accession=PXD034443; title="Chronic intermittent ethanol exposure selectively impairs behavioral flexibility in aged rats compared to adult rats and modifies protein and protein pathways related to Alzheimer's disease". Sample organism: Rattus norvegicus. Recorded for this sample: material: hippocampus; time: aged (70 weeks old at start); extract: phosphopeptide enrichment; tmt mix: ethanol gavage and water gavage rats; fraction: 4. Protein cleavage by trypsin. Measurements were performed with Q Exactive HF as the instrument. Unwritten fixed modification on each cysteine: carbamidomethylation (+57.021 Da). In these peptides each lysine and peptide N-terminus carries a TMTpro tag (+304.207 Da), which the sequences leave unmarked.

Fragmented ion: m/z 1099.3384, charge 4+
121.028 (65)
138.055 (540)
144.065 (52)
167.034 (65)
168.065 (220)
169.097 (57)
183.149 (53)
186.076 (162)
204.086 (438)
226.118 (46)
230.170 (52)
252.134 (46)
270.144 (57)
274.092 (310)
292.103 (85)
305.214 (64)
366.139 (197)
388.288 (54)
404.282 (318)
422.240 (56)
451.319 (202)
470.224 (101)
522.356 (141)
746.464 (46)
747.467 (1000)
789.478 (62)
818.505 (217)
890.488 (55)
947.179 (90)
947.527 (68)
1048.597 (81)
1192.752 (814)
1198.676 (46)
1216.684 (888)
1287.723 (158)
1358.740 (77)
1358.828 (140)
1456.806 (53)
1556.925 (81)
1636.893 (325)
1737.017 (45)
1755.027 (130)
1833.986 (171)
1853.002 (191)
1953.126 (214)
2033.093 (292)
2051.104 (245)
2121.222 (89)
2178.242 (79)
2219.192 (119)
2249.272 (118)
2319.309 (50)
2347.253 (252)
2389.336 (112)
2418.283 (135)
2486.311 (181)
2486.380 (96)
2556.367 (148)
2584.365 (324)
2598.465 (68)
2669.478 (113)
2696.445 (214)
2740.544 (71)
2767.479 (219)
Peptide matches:
- VPATSKPS(ph)PTPTPTPAGAAS(ph)PLAAVAAPATEAPQAK (95%)
Monoisotopic mass: 4393.3157 Da; Precursor mass error: +2.0 ppm; Explained intensity: 63%; Cleavages seen: 15 of 35; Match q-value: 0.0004; Species: Rattus norvegicus; Neutral mass: 4393.324 Da; Stretches of unproven order: P2-K6, P7-S8, P9-T12, P13-T14, P15-A16, G17-A18, S20-A26, P28-A29, T30-E31, P33-Q34
Marked peaks:
- y4, 747.467
- y9, 1216.684
- b6, 1192.752
- b10-H2O, 1636.893
- b21-H3PO4, 2584.365
- b1, 404.282
- b14-H2O, 2033.093
- b18, 2347.253
- b14, 2051.104
- y5, 818.505
- b14-H3PO4, 1953.126
- y1, 451.319
- b12, 1853.002
- y10, 1287.723
- y2, 522.356
- b8-H3PO4, 1358.828
- b19, 2418.283
- b12-H3PO4, 1755.027
- b16, 2219.192
- b18-H3PO4, 2249.272
- PATEA internal, 470.224
- b16-H3PO4, 2121.222
- y7, 1048.597
- b10-H3PO4, 1556.925
- b17-H3PO4, 2178.242
- intact tag, 305.214
- PATSK internal, 789.478
- PAT internal, 270.144
- PA internal, 169.097
- b8, 1456.806
- PAT-H2O internal, 252.134
- y9-H2O, 1198.676
- PQ internal, 226.118